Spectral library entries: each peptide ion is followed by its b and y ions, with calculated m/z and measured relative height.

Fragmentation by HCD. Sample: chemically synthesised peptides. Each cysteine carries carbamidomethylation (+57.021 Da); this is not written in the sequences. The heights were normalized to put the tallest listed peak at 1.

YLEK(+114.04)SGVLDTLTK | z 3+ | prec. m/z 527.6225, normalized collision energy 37
147.113   0.230 = y1
248.160   0.690 = y2
277.155   0.360 = b2
345.705   0.030 = y6++
361.245   0.250 = y3
406.197   0.100 = b3
462.292   0.510 = y4
467.266   0.020 = y9++
577.319   0.870 = y5
588.335   0.060 = y10++
648.335   0.040 = b4
690.403   1.000 = y6
735.367   0.020 = b5
789.472   0.100 = y7
792.389   0.070 = b6
846.493   0.260 = y8
891.457   0.070 = b7
933.525   0.470 = y9

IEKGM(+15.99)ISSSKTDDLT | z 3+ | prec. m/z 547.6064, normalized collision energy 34
120.066   1.000 = y1
233.150   0.040 = y2
243.134   0.190 = b2
288.147   0.040 = b5++
344.689   0.010 = b6++
371.229   0.030 = b3
388.205   0.050 = b7++
390.193   0.020 = y7++
428.250   0.060 = b4
533.767   0.010 = y10++
539.284   0.020 = b10++
575.286   0.240 = b5
589.808   0.050 = b11++
607.284   0.040 = y11++
647.321   0.140 = b12++
688.370   0.110 = b6
692.346   0.040 = y6
699.843   0.030 = y13++
704.835   0.370 = b13++
761.377   0.040 = b14++
764.364   0.050 = y14++
775.402   0.040 = b7
779.378   0.030 = y7
862.434   0.020 = b8
866.410   0.110 = y8
949.466   0.030 = b9
953.442   0.050 = y9
1066.526   0.010 = y10
1077.561   0.020 = b10

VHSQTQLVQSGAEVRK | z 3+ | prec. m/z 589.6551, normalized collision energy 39
147.113   0.610 = y1
237.135   0.480 = b2
324.167   0.120 = b3
341.169   0.070 = b6++
402.282   0.240 = y3
452.225   0.140 = b4
553.273   0.220 = b5
659.383   0.380 = y6
681.331   0.580 = b6
746.416   1.000 = y7
794.416   0.440 = b7
874.474   0.810 = y8
973.543   0.250 = y9

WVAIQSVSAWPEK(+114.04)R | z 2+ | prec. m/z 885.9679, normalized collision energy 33
175.119   0.160 = y1
286.155   0.530 = b2
357.192   0.670 = b3
417.257   0.210 = y2
470.276   0.080 = b4
546.299   0.040 = y3
643.352   0.780 = y4
685.367   0.040 = b6
784.435   0.030 = b7
829.432   0.390 = y5
900.469   0.350 = y6
987.501   1.000 = y7
1086.569   0.330 = y8
1173.601   0.790 = y9
1301.660   0.740 = y10
1414.744   0.200 = y11
1485.781   0.400 = y12

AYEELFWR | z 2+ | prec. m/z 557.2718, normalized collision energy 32
175.119   0.210 = y1
235.108   0.490 = b2
311.179   0.020 = y4++
361.198   0.280 = y2
364.150   0.080 = b3
493.193   0.040 = b4
508.267   0.450 = y3
621.351   0.400 = y4
750.393   0.560 = y5
879.436   1.000 = y6
1042.499   0.040 = y7

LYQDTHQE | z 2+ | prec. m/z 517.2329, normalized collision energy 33
276.119   0.264 = y2
277.155   0.333 = b2
413.178   0.667 = y3
460.691   0.181 = y7++
514.226   0.500 = y4
629.253   0.639 = y5
757.311   1.000 = y6
920.374   0.806 = y7